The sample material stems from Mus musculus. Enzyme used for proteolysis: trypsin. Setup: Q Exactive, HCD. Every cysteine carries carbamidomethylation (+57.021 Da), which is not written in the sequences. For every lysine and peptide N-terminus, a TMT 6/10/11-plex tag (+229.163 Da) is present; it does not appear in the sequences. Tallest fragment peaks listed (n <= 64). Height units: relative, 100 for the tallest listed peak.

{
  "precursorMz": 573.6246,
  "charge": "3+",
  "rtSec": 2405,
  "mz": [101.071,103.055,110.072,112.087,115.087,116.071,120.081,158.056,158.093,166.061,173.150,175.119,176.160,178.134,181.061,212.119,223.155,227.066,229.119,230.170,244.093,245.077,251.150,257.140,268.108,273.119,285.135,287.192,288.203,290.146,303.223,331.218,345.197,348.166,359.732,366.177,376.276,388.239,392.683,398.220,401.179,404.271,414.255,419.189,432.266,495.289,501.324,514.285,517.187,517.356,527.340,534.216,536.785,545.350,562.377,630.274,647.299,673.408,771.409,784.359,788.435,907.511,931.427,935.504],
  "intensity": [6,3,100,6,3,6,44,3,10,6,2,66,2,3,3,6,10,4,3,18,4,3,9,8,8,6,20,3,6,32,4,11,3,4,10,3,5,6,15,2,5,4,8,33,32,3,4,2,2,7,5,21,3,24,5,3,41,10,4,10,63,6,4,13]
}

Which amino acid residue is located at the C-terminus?
R = arginine.

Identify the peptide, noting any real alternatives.
TTLQDFHLDEDR
Reliability: very strong, 99%

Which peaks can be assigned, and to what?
[(101.071, "imm. Q"), (110.072, "imm. H"), (112.087, "imm. R-NH3"), (120.081, "imm. F"), (158.093, "y1-NH3"), (175.119, "y1"), (223.155, "internal HL-CO"), (227.066, "internal DE-H2O"), (229.119, "internal LD"), (230.170, "intact tag"), (244.093, "internal QD"), (245.077, "internal DE"), (251.150, "internal HL"), (257.140, "internal FH-CO"), (273.119, "y2-NH3"), (285.135, "internal FH"), (290.146, "y2"), (303.223, "a1"), (331.218, "b1"), (366.177, "internal HLD"), (392.683, "y6(2+)"), (398.220, "internal FHL"), (401.179, "y3-H2O"), (404.271, "a2"), (414.255, "b2-H2O"), (419.189, "y3"), (432.266, "b2"), (517.187, "y4-NH3"), (517.356, "a3"), (527.340, "b3-H2O"), (534.216, "y4"), (536.785, "b7(2+)"), (545.350, "b3"), (630.274, "y5-NH3"), (647.299, "y5"), (673.408, "b4"), (771.409, "b5-NH3"), (784.359, "y6"), (788.435, "b5"), (907.511, "a6"), (931.427, "y7"), (935.504, "b6")]

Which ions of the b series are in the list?
b1, b2, b3, b4, b5, b6 and b7.